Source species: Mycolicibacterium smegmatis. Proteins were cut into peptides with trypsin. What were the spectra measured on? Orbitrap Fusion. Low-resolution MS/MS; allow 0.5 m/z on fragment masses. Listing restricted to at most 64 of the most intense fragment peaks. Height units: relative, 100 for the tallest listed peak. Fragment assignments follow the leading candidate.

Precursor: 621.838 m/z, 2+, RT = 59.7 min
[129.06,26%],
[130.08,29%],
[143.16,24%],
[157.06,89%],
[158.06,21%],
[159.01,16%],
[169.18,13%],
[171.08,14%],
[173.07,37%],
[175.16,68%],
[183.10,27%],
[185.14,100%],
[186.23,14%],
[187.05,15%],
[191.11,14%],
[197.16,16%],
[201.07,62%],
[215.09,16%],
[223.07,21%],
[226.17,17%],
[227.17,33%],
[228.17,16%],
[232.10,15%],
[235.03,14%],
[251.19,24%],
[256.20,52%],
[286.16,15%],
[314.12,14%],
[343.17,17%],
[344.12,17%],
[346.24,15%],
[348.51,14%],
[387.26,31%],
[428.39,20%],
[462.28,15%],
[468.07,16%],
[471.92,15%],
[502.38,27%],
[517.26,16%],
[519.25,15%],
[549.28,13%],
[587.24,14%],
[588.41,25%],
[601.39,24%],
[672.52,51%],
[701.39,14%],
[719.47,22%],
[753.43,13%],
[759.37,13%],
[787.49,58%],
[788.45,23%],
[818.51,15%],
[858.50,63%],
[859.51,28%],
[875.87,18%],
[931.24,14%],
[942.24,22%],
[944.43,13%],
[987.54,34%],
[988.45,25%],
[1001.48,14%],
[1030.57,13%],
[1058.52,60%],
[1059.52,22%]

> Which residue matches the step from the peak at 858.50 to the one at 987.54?
Gap 129.04: glutamate (E), residue mass 129.04.

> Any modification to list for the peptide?
No, none.

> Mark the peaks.
175.16 is y1 +R | 387.26 is y3 +LV | 502.38 is y4 +D | 601.39 is y5 +V | 672.52 is y6 +A | 787.49 is y7 +D | 858.50 is y8 +A | 987.54 is y9 +E | 1058.52 is y10 +A | 185.14 is b2 +AL | 256.20 is b3 +A | 157.06 is a2 or y1-18 | 788.45 is y7 M+1 | 859.51 is y8 M+1 | 988.45 is y9 M+1 | 1059.52 is y10 M+1

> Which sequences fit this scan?
ALAEADAVDLVR (0.99)

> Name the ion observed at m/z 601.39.
It is y5 at m/z 601.39: the last 5 residues (VDLVR), charge 1+.

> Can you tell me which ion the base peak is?
m/z 185.14 is assigned as b2, that is, the first 2 residues (AL), charge 1+.

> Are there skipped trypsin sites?
Missed cleavages: none.

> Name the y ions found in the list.
y1, y3, y4, y5, y6, y7, y8, y9 and y10.